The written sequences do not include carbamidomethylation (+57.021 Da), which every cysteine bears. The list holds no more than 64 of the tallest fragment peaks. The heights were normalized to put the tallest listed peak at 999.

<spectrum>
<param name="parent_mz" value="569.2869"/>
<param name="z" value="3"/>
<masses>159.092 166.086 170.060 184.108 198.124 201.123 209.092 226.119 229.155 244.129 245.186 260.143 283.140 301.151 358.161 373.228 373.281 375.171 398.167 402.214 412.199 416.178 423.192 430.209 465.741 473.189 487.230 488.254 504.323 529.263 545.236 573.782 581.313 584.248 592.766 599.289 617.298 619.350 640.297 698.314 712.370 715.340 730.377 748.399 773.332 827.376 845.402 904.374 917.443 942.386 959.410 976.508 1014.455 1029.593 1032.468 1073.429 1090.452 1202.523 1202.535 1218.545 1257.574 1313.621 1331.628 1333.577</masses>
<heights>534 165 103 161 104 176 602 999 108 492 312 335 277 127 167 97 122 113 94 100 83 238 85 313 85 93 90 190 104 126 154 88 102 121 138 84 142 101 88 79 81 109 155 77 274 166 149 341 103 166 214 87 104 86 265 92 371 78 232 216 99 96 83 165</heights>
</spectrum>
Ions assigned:
m/z 245.19: y2
m/z 373.28: y3
m/z 504.32: y4
m/z 619.35: y5
m/z 748.40: y6
m/z 976.51: y8
m/z 581.31: y10^2+
m/z 244.13: b2
m/z 430.21: b3
m/z 545.24: b4
m/z 423.19: b7^2+
m/z 1202.54: b10
m/z 1333.58: b11
m/z 730.38: y6-18
m/z 226.12: b2-18
m/z 412.20: b3-18
m/z 584.25: b5-18
m/z 827.38: b7-18
m/z 592.77: b10-18^2+
m/z 402.21: a3
m/z 260.14: int MK
m/z 301.15: int DGK
m/z 358.16: int DLE
m/z 373.23: int MKI
m/z 375.17: int DMK
m/z 416.18: int DGKD
m/z 473.19: int DLED
m/z 487.23: int KWDG
m/z 488.25: int DMKI
m/z 159.09: imm(W)
Candidate: DKWDGKDLEDMKIL (confidence 0.99)
Mods: none
Molecular formula: C75H120N18O25S
Precursor mass error: -0.2 ppm
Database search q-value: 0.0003
Source protein: Probable aconitate hydratase, mitochondrial (aco-2, P34455)
Position in protein: 566-579
Protein's organism: Caenorhabditis elegans
Measured neutral mass: 1704.839 Da
Order not shown by the fragments: D1-K2, G5-K6

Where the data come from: Organism(s): Caenorhabditis elegans. Experimental condition: strain: syp-4::ha(ie29); gfp::cosa-1(meIs8); genotype: HA-tagged SYP-4, GFP-tagged COSA-1; material: meiotic nuclei from germline; time: young adult (48 hours after L1); medium: peptone-enriched nematode growth medium with E. coli OP50; treatment: bait: anti-HA antibody (SYP-4::HA); extract: anti-HA immunoprecipitation, in-gel digestion. Enzyme: chymotrypsin.